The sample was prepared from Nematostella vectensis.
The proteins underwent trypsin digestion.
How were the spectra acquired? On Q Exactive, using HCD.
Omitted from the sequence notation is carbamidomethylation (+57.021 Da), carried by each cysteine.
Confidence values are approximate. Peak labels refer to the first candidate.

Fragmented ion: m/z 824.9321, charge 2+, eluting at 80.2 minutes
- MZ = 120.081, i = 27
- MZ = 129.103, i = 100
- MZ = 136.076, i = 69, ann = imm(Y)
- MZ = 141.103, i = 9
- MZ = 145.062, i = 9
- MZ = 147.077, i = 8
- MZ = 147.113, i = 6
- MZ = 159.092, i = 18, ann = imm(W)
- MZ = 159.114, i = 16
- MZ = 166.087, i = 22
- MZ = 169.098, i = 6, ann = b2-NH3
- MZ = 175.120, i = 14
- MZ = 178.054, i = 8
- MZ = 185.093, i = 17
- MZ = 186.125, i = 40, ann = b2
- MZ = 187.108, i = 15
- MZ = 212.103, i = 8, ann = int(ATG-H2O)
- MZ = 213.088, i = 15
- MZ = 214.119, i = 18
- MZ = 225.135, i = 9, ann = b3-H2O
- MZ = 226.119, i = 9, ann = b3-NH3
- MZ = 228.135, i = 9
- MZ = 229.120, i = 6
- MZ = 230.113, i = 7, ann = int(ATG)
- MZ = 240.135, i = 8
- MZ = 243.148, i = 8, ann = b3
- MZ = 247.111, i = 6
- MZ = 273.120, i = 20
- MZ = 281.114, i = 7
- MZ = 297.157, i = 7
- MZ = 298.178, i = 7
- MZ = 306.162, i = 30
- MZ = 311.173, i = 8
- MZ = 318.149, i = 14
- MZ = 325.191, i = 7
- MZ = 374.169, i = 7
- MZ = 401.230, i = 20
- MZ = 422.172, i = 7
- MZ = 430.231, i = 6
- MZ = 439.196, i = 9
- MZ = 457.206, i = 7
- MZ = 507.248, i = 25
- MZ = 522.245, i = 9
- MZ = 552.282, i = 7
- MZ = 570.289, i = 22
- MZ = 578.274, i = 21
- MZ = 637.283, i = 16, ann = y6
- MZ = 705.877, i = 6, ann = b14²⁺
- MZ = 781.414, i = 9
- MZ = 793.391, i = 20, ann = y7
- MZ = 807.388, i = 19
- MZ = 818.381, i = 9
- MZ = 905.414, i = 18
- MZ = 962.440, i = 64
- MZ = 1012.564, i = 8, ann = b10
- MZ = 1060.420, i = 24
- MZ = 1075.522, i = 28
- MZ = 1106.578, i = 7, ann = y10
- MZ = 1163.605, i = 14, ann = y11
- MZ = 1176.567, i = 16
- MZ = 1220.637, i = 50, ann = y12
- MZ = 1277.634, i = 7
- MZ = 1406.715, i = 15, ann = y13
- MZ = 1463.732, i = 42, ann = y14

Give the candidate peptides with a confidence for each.
1. GKGWGGSLLRPEATGY	99%

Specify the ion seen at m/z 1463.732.
The identity of the m/z 1463.732 peak is y14: the last 14 residues (GWGGSLLRPEATGY), charge 1+.